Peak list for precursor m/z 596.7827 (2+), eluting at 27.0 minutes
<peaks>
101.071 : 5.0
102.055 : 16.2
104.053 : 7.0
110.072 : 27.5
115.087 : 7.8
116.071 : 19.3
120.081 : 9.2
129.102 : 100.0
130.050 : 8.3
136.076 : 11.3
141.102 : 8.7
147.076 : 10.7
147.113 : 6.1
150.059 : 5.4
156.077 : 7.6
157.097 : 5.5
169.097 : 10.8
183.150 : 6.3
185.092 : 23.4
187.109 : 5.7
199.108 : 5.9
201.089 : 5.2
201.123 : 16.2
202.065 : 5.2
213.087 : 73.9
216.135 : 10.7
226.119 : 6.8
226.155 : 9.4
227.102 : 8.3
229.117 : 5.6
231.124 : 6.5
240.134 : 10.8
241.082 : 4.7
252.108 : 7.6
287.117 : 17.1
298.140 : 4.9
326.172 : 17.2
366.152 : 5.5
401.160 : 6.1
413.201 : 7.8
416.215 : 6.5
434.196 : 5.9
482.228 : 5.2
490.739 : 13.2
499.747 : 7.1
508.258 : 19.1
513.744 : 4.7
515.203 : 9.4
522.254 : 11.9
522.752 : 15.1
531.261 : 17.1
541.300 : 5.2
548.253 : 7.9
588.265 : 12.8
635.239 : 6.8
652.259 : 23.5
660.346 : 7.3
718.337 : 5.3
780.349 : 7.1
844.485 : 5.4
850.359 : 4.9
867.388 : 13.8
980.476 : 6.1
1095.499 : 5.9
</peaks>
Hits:
1. PDLSKHNNHM - 99%
PTMs: none
Formula: C49H77N17O16S
Precursor mass error: +4.5 ppm
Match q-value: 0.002
Measured neutral mass: 1191.551 Da
Residues whose order the peaks leave open: none
Peak assignments: b2 = 213.09, imm(H) = 110.07, y5 = 652.26, a2 = 185.09, b3 = 326.17, y2 = 287.12, internal LS = 201.12, b9²⁺ isotope = 522.75, y7 = 867.39, y8²⁺ = 490.74, precursor-NH3²⁺ = 588.27, b9²⁺ = 522.25, internal SK = 216.14, y4 = 515.20, y9²⁺ = 548.25, b4 = 413.20, internal HN = 252.11, b6-H2O = 660.35, y6 = 780.35, imm(M) = 104.05, y5-NH3 = 635.24, y3 = 401.16, y8 = 980.48, y9 = 1095.50, y7²⁺ = 434.20, internal DL = 229.12, internal HNN = 366.15, y1 = 150.06, y8-NH3²⁺ = 482.23, b5 = 541.30, y7-NH3 = 850.36, b9-NH3²⁺ = 513.74

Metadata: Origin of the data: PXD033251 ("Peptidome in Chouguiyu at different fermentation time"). Source organism: Siniperca chuatsi. Conditions of this sample: material: fermented fish (Chouguiyu); treatment: spontaneous fermentation; time: 8 days fermentation; extract: peptide extract (0.01 M HCl, ethanol deproteinised). Prep note: protease digestion skipped. Mass spectrometer: Q Exactive HF. Fragmentation method: HCD.